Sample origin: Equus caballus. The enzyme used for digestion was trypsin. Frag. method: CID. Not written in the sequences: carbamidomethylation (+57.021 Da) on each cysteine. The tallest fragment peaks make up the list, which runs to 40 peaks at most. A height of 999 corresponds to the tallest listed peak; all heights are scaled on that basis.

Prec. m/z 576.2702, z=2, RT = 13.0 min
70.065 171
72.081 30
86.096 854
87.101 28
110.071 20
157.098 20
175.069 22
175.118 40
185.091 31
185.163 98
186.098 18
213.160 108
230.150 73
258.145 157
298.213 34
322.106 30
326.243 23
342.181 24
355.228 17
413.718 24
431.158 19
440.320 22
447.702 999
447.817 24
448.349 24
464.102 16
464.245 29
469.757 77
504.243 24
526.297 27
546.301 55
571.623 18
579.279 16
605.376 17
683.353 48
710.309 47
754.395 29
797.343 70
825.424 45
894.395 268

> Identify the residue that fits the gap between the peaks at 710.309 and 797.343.
With a residue mass of 87.032, serine (S) matches the gap of 87.034.

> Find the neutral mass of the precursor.
The calculation (m/z − 1.00728) × 2 returns 1150.526 Da.

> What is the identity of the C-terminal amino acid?
Arginine, i.e. R.

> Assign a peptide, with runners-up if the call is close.
SGIPSMDSTTR
Confidence: 99%
Runners-up: n/a

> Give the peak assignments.
- immonium P, 70.065
- immonium L/I, 86.096
- immonium L/I 13C, 87.101
- int. PS-CO, 157.098
- y1, 175.118
- int. PS, 185.091
- a3, 230.150
- b3, 258.145
- int. PSMD, 431.158
- y8 2+, 447.702
- y4, 464.245
- y9 2+, 504.243
- y6, 710.309
- y7, 797.343
- y8, 894.395
Likely also present: VLIAAHGNSLR, charge 2, m/z 575.84; its peaks: b2 213.160, b3 326.243, y5 546.301, b6 605.376, y6 683.353, y7 754.395, y8 825.424